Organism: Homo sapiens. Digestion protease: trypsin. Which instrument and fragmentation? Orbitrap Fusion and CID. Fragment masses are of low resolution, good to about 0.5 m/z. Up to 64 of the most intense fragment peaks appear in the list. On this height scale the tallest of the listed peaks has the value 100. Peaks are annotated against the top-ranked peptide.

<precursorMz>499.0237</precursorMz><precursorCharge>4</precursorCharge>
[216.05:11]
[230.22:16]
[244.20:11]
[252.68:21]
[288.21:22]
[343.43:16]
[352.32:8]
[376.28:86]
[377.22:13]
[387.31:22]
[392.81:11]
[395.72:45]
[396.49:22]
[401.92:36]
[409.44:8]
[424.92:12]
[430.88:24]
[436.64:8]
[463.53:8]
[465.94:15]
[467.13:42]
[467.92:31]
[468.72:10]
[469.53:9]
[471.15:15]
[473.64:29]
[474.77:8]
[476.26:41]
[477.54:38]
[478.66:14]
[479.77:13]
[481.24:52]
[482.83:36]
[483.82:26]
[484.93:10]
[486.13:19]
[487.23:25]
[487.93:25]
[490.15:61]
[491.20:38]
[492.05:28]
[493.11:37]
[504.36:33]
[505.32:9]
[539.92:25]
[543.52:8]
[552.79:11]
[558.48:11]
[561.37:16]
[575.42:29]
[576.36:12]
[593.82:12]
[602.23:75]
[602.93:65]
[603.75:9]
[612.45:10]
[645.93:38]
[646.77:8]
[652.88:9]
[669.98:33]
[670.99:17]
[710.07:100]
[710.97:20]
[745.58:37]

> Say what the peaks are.
  376.28 y1
  504.36 y2
  575.42 y3
  552.79 b8^2
  645.93 b10^2
  710.07 b11^2
  745.58 b12^2
  602.23 b9^2 or a3
  576.36 y3 13C

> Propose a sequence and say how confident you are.
(tmt)-M(ox)RPGVAC(cam)SVSQAQK(tmt)
Confidence in the match: 98%